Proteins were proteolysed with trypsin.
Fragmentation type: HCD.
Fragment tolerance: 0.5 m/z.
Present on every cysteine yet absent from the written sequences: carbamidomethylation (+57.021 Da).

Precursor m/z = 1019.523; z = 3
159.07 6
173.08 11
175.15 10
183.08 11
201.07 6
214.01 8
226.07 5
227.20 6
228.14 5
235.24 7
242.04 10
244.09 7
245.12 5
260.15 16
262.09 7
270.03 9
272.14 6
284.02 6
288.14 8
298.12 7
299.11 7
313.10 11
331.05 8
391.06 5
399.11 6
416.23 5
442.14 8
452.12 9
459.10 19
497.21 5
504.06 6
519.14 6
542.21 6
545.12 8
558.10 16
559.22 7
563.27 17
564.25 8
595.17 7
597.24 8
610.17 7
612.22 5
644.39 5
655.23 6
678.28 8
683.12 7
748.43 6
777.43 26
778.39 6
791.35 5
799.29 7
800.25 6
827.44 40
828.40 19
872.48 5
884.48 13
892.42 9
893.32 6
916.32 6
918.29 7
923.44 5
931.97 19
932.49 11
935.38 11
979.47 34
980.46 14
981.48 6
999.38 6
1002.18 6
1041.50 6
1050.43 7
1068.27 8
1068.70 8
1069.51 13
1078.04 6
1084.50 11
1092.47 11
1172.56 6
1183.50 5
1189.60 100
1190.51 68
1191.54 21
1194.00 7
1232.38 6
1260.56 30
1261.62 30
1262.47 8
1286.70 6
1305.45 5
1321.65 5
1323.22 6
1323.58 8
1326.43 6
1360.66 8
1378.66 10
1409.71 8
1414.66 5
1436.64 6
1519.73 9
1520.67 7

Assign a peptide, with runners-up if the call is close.
- [Carbamyl]-ESAQVLRPGSPASLTCVAPLSDVDFQLR, probability 90%

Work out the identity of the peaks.
173.08 -> b1, 175.15 -> y1, 242.04 -> b2-H2O, 260.15 -> b2, 288.14 -> y2, 313.10 -> b3-H2O, 331.05 -> b3, 416.23 -> y3, 442.14 -> b4-NH3, 459.10 -> b4, 558.10 -> b5, 559.22 -> b5 M+1, 563.27 -> y4, 564.25 -> y4 M+1, 678.28 -> y5, 777.43 -> y6, 778.39 -> y6 M+1, 827.44 -> b7, 828.40 -> b7 M+1, 892.42 -> y7, 893.32 -> y7 M+1, 979.47 -> y8, 980.46 -> y8 M+1, 1092.47 -> y9, 1172.56 -> y10-NH3, 1189.60 -> y10, 1190.51 -> y10 M+1, 1260.56 -> y11, 1323.58 -> b13, 1436.64 -> b14, 1519.73 -> y13, 1520.67 -> y13 M+1

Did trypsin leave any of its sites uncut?
None were missed.